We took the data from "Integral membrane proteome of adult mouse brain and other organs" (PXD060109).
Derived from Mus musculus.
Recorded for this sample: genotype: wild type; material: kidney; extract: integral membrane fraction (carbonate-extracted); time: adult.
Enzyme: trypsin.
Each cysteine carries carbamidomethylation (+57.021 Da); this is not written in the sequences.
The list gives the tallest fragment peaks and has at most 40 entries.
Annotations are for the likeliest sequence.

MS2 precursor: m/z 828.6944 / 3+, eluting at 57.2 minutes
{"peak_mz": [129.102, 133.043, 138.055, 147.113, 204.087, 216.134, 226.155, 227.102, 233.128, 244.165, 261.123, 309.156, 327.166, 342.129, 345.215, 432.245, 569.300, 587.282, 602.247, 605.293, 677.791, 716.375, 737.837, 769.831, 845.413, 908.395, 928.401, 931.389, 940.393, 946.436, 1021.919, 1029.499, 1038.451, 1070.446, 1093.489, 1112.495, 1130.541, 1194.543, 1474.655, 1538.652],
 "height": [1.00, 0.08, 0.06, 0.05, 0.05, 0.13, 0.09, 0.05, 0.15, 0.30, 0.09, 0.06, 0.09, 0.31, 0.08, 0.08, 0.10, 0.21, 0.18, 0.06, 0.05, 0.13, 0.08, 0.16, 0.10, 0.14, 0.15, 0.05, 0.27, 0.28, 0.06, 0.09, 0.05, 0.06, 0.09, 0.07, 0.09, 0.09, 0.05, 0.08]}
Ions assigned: 147.113: y1+, 244.165: y2+, 345.215: y3+, 432.245: y4+, 569.300: y5+, 716.375: y6+, 845.413: y7+, 1093.489: y9+, 1194.543: y10+, 677.791: y11++, 1538.652: y13+, 769.831: y13++, 940.393: y16++, 1021.919: y17++, 605.293: b5+, 1070.446: b18++, 129.102: y1-H2O+, 226.155: y2-H2O+, 1029.499: y9-CH4SO+, 1130.541: y10-CH4SO+, 1474.655: y13-CH4SO+, 737.837: y13-CH4SO++, 908.395: y16-CH4SO++, 931.389: y16-H2O++, 327.166: b3-H2O+, 587.282: b5-H2O+, 928.401: b8-H2O+, 1112.495: b10-H2O+, 216.134: int(SK), 227.102: int(PE), 233.128: int(PY-CO), 261.123: int(PY), 342.129: int(PED), 602.247: int(PYPED), 133.043: immonium C(cam)
Interpretation: ESKPYPEDPSCTM[Oxidation]TEFHSTPK 99%
Mods: oxidation on M13
Elemental formula: C106H158N26O39S2
Share of listed intensity explained: 91%
Taxon: Mus musculus
Measured neutral mass: 2483.061 Da
Residues whose order the peaks leave open: E1-P4, P6-D8, P9-S10, M13-T14